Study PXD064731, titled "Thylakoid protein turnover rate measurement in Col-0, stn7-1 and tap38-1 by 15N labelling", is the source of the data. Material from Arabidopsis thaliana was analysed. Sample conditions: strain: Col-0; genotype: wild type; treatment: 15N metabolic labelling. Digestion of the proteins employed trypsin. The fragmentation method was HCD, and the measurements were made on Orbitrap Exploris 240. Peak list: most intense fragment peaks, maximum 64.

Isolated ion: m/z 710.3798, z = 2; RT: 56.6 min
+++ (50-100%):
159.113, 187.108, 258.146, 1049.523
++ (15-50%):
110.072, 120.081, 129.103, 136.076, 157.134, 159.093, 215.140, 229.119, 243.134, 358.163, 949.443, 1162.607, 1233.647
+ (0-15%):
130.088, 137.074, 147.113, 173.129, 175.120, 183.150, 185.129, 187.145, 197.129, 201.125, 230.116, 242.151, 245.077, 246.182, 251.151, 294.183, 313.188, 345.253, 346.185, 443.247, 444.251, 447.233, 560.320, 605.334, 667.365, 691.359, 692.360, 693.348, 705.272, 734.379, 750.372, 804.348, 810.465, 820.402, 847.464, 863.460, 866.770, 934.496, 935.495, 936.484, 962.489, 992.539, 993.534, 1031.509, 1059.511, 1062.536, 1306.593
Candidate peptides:
- SVALSDLEMEVVK, probability 0.99
Modifications: none
Theoretical neutral mass: 1418.7327 Da
Error: +8.7 ppm
Explained intensity: 57%
Peaks accounted for: y1-H2O 129.103 | y1-NH3 130.088 | y1 147.113 | int(AL-CO) 157.134 | a2 159.113 | int(LS-CO) 173.129 | int(AL) 185.129 | b2 187.108 | int(LS) 201.125 | int(LE-CO) 215.140 | int(LE) 243.134 | y2 246.182 | b3 258.146 | y3 345.253 | y5 605.334 | y6 734.379 | y7 847.464 | y8 962.489 | y9-H2O 1031.509 | y9 1049.523 | y10 1162.607 | y11 1233.647
Likely co-fragmented peptide: IDELEEMLTGNR/2 at m/z 710.34, with y1 175.120 | b2 229.119 | y3 346.185 | b3 358.163 | y4 447.233 | y5 560.320 | y6 691.359 | y7 820.402 | y8 949.443 | y11 1306.593